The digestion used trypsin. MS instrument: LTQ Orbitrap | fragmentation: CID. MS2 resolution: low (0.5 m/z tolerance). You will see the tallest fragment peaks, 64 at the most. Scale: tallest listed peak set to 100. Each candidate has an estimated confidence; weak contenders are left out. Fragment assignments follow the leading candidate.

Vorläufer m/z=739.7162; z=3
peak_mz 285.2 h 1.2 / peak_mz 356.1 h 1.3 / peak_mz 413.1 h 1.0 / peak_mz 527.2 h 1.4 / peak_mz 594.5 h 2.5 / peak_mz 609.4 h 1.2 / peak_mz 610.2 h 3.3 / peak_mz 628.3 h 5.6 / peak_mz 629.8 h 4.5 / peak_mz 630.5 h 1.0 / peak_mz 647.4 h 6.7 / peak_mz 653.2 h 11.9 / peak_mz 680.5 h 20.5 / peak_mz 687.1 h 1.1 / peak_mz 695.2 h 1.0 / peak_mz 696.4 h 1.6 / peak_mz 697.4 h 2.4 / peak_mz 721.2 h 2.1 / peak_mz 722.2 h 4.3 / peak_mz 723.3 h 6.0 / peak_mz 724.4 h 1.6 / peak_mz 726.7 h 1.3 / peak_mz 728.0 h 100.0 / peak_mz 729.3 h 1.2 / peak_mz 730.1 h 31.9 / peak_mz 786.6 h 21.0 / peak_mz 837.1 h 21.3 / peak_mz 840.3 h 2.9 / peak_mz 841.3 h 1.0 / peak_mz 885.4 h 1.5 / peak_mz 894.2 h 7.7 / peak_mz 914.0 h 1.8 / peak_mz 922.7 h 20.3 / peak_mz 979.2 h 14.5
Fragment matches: {"y11²⁺": 594.5, "b6-H2O": 628.3, "y12²⁺": 629.8, "y19³⁺": 653.2, "y13²⁺": 680.5, "b14²⁺": 723.3, "y14²⁺": 730.1, "y15²⁺": 786.6, "y16²⁺": 837.1, "b8-H2O": 840.3, "b8-H2O isotope": 841.3, "y17²⁺": 894.2, "y18²⁺": 922.7, "y19²⁺": 979.2}
Best match: EMLGNTLVTAQTGEAGKQVNR (90%)
PTMs: none
Formula: C91H157N29O33S
Calculated mass: 2216.1219 Da
Bonds covered: 10 of 20
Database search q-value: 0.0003
Neutral mass: 2216.127 Da